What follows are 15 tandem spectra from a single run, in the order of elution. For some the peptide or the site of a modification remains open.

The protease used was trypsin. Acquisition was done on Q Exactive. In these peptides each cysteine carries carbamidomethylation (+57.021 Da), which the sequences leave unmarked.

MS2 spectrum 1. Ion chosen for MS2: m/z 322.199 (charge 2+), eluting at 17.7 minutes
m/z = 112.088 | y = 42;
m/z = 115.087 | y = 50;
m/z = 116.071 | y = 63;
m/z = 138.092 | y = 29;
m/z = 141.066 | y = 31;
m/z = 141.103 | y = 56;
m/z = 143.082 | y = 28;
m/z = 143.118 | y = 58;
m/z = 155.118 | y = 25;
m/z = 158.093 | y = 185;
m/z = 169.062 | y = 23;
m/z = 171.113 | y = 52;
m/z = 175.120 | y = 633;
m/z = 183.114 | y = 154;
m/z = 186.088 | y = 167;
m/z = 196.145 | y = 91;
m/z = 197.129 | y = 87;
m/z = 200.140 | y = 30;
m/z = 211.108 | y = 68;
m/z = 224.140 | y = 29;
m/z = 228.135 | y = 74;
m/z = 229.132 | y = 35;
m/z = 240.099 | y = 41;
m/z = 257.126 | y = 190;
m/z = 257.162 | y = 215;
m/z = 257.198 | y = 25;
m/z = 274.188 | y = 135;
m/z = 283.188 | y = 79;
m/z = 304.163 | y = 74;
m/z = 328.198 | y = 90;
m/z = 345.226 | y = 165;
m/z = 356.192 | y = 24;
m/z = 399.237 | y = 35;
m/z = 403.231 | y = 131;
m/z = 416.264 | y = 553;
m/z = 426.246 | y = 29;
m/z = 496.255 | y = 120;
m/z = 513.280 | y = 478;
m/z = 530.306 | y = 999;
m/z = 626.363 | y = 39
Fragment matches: none
Call: no confident match
Neutral mass: 642.383 Da

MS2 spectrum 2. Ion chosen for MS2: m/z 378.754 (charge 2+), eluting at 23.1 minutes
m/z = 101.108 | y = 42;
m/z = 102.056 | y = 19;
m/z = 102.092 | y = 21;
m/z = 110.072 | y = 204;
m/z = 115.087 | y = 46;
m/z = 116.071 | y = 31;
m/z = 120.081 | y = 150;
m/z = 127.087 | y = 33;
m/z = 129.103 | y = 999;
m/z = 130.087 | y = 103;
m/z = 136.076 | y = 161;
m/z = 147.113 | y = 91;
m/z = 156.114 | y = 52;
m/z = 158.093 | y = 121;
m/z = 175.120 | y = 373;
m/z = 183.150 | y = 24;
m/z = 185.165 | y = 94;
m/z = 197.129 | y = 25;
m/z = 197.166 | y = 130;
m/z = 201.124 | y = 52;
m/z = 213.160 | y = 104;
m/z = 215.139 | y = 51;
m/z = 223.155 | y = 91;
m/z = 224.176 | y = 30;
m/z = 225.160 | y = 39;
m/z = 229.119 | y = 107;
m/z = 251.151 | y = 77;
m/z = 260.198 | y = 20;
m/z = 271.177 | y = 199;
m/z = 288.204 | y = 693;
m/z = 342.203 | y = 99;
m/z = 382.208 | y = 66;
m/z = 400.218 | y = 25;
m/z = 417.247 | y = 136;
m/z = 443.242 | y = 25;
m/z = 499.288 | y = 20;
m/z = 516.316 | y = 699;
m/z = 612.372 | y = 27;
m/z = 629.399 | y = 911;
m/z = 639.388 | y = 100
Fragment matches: none
Call: no peptide assigned
Neutral mass: 755.493 Da

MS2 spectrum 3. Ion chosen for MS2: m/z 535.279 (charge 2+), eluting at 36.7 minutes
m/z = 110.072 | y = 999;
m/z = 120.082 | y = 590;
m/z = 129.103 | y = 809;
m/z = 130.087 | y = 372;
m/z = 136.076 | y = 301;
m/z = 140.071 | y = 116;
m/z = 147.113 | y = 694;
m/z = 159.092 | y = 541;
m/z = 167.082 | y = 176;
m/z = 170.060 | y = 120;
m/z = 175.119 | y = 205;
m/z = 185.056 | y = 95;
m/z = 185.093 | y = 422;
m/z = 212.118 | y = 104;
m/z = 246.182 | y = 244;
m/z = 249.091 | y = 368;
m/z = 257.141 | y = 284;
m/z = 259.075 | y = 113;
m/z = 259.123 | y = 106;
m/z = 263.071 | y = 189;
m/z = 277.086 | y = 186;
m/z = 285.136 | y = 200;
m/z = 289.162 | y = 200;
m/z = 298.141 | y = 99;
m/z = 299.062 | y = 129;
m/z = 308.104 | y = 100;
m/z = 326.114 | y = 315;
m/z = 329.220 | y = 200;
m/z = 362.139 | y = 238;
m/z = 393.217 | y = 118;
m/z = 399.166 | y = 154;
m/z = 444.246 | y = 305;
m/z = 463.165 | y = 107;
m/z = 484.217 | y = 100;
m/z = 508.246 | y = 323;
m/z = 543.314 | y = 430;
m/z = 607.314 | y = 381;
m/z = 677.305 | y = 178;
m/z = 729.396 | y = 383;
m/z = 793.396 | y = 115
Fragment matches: {"110.072": "Imm-H", "120.082": "Imm-F", "129.103": "y1-H2O", "130.087": "y1-NH3", "136.076": "Imm-Y", "147.113": "y1", "246.182": "y2", "257.141": "a2", "285.136": "b2", "393.217": "y7(2+)", "677.305": "b6"}
Call: HFYSAAFVK
Estimated confidence: 60%
Neutral mass: 1068.543 Da
Likely co-fragmented peptide: M[Oxidation]EWVDM[Oxidation]VK (2+, m/z 535.24): b2 277.086, b3 463.165, y4 508.246, y5 607.314, y6 793.396

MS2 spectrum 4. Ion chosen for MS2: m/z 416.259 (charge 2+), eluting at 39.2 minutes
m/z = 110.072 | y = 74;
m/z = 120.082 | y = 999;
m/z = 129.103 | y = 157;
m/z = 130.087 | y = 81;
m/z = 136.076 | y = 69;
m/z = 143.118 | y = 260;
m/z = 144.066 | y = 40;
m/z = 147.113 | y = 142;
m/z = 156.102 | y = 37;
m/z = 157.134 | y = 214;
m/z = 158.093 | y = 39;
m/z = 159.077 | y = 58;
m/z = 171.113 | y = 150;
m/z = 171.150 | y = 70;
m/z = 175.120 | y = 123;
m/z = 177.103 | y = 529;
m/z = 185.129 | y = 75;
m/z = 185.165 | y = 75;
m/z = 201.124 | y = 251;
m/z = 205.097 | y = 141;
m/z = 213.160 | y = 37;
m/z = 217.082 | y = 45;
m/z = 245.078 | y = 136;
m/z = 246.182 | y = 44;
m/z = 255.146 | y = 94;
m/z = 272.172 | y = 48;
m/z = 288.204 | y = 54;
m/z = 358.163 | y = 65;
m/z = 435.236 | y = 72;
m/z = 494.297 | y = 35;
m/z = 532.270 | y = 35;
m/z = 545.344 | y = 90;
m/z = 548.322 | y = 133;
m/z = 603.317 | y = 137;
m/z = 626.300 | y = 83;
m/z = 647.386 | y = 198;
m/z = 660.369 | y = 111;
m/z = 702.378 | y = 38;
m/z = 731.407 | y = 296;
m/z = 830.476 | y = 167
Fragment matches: {"136.076": "Imm-Y", "157.134": "a2", "158.093": "y1-NH3", "175.120": "y1", "185.129": "b2", "255.146": "y2-NH3", "272.172": "y2", "435.236": "y3", "548.322": "y4", "647.386": "y5"}
Call: AIVIYPR
Estimated confidence: 90%
Intensity explained: 19%
From protein: Putative threonine synthase (FUT82_09745, A0A0B7GSZ3)
Neutral mass: 830.503 Da

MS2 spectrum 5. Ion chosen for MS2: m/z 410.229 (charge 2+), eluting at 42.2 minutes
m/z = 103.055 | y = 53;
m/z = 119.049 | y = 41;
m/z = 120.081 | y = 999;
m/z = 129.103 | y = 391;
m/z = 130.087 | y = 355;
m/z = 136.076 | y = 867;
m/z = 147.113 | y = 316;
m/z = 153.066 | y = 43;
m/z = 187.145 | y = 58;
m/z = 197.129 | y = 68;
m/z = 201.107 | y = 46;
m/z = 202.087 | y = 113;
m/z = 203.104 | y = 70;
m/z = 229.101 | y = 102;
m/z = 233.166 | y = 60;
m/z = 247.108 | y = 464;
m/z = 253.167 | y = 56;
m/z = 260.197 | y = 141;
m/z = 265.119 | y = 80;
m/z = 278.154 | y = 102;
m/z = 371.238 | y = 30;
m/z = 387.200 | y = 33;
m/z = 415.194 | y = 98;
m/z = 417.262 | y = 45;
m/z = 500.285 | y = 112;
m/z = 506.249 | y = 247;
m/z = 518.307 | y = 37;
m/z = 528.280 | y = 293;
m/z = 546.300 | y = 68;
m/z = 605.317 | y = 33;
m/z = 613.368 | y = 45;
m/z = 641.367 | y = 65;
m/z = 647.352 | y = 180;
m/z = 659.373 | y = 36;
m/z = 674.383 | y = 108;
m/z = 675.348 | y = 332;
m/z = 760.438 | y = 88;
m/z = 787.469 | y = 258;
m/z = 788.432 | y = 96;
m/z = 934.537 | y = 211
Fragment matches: {"129.103": "y1-H2O", "130.087": "y1-NH3", "147.113": "y1", "187.145": "a2", "197.129": "b2-H2O", "278.154": "y2", "506.249": "y4", "605.317": "y5"}
Call: ITVPMMK
Estimated confidence: 50%
Other candidates: ITEDTIK (35%)
The evidence is split between these peptides.
Neutral mass: 818.443 Da

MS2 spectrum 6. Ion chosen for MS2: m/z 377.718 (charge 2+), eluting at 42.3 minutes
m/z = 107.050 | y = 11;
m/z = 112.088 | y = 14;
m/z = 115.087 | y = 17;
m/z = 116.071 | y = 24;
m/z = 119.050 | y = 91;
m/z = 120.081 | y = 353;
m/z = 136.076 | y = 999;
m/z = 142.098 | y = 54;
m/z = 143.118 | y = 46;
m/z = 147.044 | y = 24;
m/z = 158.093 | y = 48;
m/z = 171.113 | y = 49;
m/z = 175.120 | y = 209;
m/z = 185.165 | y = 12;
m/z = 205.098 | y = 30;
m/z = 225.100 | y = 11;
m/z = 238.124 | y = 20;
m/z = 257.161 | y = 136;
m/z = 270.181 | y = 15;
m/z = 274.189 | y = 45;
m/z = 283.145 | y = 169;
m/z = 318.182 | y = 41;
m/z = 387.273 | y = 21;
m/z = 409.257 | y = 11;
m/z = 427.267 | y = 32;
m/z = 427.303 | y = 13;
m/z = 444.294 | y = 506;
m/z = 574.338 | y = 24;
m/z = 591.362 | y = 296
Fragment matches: none
Call: none found
Neutral mass: 753.421 Da

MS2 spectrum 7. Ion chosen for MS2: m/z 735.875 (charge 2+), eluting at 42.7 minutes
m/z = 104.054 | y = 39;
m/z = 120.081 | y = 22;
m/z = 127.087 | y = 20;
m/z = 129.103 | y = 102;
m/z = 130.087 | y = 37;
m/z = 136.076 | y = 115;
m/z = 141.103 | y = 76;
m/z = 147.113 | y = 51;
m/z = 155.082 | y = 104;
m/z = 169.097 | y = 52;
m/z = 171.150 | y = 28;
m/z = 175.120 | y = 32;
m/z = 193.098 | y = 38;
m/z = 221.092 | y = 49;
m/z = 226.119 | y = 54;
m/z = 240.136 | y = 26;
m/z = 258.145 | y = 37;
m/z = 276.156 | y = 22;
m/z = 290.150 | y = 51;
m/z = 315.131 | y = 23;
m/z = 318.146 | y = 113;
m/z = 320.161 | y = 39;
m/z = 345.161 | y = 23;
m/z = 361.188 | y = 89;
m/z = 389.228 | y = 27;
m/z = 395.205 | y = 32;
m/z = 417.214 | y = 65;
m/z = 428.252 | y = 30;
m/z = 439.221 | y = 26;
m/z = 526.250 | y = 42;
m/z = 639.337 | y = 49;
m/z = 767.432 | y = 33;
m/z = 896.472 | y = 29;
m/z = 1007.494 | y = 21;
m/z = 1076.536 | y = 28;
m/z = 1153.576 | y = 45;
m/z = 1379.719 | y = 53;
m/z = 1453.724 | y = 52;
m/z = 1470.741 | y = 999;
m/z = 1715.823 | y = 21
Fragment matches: none
Call: unassigned
Neutral mass: 1469.735 Da
A peptide near this m/z would explain some peaks: APGYVVSSSAMEQEKLSYEK (3+, m/z 735.03): y1 147.113, b2 169.097, b3 226.119, y2 276.156, y3 439.221, y4 526.250, y5 639.337, y6 767.432, y7 896.472, y9 1153.576, y15 1715.823

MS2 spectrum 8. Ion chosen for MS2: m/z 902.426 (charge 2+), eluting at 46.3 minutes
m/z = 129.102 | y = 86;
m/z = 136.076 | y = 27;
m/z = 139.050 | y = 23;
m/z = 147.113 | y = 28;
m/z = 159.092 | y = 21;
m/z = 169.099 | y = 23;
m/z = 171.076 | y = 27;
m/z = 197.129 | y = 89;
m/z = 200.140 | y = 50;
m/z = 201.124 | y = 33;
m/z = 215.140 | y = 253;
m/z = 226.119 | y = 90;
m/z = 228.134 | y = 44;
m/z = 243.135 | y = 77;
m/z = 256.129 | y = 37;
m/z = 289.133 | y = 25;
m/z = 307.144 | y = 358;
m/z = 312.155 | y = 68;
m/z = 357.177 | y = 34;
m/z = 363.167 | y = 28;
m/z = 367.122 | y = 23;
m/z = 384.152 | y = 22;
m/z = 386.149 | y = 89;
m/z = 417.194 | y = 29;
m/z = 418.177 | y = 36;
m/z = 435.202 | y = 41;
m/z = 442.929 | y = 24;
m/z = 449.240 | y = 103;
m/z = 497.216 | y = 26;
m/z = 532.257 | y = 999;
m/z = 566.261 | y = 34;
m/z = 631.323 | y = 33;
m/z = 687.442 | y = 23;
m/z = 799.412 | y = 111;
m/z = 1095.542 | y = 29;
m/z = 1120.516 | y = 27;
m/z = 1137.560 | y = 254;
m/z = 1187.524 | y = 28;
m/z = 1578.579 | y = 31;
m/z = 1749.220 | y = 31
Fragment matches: none
Call: none found
Neutral mass: 1802.837 Da

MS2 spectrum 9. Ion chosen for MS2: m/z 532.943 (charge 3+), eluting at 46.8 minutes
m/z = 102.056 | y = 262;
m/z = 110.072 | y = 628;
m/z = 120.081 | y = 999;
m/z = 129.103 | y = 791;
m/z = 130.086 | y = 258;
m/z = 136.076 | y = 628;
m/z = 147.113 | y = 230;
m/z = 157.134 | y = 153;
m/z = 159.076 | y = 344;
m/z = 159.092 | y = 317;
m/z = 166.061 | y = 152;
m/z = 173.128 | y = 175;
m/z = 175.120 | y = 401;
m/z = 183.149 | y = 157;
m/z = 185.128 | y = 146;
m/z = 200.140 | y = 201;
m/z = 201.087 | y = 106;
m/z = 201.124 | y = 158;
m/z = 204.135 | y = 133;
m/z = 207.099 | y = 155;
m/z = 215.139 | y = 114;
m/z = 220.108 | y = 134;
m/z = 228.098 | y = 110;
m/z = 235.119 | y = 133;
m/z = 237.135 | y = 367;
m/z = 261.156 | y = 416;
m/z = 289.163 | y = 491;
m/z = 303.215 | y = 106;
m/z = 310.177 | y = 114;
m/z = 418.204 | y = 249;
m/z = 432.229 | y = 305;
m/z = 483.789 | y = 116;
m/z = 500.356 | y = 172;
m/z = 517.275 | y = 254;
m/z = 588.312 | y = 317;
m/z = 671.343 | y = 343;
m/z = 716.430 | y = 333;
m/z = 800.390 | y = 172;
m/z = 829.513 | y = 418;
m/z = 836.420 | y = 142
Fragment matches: {"102.056": "Imm-E", "110.072": "Imm-H", "120.081": "Imm-F", "129.103": "y1-H2O", "130.086": "y1-NH3", "136.076": "Imm-Y", "147.113": "y1", "310.177": "y2"}
Call: KPHTLFDTAEFYK
Estimated confidence: 55%
Neutral mass: 1595.807 Da

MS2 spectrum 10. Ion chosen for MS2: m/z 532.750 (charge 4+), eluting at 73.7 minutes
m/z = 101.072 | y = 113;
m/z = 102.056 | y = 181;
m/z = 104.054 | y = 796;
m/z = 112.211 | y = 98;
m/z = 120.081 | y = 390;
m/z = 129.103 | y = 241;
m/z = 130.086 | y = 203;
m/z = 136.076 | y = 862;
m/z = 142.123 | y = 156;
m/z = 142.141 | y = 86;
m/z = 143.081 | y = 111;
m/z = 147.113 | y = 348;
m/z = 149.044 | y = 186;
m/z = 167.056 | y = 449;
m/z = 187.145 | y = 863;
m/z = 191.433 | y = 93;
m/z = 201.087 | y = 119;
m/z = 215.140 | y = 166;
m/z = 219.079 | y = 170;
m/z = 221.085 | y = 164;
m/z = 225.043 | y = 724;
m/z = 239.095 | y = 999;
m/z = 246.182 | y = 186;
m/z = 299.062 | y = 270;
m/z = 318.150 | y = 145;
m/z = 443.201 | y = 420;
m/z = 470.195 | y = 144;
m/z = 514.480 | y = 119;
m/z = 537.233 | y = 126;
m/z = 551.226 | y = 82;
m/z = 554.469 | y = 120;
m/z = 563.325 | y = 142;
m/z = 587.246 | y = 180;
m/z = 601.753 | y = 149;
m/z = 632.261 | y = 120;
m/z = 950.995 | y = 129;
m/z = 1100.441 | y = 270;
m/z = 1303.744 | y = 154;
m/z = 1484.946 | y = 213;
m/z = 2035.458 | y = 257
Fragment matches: none
Call: no confident match
Neutral mass: 2126.971 Da

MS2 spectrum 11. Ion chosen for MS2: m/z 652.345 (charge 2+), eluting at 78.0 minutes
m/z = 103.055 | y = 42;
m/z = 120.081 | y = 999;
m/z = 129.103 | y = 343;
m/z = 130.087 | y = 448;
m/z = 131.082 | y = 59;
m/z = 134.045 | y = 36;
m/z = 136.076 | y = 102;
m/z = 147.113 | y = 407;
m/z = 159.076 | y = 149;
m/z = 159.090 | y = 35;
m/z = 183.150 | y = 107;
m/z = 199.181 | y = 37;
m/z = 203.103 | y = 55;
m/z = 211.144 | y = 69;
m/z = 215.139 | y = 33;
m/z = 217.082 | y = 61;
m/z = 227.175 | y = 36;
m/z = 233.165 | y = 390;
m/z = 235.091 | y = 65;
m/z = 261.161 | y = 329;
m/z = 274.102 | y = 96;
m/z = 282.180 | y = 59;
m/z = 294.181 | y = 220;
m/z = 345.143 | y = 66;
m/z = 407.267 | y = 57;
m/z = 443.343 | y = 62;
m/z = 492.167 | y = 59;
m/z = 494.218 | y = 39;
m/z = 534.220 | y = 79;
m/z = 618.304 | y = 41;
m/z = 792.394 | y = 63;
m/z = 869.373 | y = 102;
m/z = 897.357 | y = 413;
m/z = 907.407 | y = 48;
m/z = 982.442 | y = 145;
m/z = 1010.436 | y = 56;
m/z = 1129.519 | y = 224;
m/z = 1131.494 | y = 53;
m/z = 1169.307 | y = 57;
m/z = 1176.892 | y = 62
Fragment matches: none
Call: unidentified
Neutral mass: 1302.675 Da

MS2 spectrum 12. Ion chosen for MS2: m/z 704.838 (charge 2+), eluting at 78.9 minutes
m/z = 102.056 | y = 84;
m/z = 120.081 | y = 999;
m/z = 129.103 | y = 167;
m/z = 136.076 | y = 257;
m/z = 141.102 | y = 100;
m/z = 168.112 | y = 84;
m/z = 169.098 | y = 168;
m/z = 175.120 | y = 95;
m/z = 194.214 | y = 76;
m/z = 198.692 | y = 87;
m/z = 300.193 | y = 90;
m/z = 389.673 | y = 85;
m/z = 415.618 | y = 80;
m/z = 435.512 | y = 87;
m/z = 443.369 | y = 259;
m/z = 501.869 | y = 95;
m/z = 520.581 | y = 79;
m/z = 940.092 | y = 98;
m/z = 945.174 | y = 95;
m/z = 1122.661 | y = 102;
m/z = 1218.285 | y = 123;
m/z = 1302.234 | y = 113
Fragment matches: none
Call: unassigned
Neutral mass: 1407.661 Da

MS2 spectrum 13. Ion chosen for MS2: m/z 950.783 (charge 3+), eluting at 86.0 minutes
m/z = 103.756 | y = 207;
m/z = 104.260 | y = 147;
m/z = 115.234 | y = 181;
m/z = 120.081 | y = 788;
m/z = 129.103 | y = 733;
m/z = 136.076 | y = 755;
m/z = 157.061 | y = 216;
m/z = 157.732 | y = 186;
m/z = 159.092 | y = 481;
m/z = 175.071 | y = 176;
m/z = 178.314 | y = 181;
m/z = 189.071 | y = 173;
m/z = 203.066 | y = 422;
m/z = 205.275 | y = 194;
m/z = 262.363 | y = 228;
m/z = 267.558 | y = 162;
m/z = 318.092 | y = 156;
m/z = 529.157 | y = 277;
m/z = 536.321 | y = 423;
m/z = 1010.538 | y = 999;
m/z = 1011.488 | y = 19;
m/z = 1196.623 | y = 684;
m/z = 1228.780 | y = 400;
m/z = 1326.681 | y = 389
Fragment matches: none
Call: unidentified
Neutral mass: 2849.327 Da

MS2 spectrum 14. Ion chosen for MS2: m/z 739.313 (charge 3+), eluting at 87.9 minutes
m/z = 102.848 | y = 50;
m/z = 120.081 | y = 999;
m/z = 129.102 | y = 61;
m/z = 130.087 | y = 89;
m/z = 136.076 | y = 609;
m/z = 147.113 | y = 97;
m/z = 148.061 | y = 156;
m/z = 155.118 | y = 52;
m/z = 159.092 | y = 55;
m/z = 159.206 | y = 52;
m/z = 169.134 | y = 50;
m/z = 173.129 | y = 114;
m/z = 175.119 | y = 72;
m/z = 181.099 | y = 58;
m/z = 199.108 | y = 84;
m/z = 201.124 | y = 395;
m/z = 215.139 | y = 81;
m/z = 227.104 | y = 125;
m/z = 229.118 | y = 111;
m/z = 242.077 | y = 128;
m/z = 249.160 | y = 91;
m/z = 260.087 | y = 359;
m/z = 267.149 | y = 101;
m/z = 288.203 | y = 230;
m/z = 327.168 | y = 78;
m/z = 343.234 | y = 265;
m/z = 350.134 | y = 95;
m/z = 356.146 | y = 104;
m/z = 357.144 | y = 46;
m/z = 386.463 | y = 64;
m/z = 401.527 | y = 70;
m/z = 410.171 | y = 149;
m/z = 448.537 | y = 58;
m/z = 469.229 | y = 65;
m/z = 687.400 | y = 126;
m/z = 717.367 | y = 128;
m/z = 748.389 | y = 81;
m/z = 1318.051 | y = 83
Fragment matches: none
Call: unidentified
Neutral mass: 2214.917 Da

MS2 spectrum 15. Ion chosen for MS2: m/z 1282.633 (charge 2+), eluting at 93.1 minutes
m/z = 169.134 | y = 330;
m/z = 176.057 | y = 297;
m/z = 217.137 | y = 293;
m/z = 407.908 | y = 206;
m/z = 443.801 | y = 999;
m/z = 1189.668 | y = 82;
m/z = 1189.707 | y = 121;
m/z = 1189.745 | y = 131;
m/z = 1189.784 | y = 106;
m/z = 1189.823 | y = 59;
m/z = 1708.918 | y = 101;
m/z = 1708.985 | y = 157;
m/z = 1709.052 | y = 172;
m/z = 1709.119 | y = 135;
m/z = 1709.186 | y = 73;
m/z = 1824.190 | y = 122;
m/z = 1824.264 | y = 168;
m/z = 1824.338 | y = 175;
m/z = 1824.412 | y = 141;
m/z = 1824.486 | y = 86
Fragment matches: none
Call: none found
Neutral mass: 2563.251 Da